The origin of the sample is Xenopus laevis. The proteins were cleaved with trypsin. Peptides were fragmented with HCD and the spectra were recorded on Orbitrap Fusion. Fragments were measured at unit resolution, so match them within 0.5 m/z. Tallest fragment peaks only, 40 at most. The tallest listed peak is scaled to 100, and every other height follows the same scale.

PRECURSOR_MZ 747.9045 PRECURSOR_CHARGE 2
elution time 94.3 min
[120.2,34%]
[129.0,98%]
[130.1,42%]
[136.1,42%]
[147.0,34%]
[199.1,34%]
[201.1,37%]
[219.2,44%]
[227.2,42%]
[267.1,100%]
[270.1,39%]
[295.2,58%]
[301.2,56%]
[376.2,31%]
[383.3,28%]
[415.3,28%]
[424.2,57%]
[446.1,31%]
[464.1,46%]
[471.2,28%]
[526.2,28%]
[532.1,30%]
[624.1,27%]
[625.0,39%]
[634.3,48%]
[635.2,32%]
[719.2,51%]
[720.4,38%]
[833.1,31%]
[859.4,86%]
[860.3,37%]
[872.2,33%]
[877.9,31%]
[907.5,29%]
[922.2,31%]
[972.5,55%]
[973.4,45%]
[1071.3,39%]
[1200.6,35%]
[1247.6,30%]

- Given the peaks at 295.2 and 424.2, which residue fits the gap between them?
  Here the gap is 129.0, a match for glutamate (E) with its residue mass of 129.0.

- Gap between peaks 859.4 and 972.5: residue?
  The step is 113.1; leucine or isoleucine (L/I) has residue mass 113.1 and matches it.

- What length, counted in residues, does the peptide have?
  12 amino acid residues.

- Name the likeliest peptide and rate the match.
  FFEVILVDTFHK (very strong, 99%)

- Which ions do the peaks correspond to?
  129.0 → y1-H2O
147.0 → y1
267.1 → a2
295.2 → b2
424.2 → b3
532.1 → y4
859.4 → y7
860.3 → y7 iso1
972.5 → y8
1200.6 → y10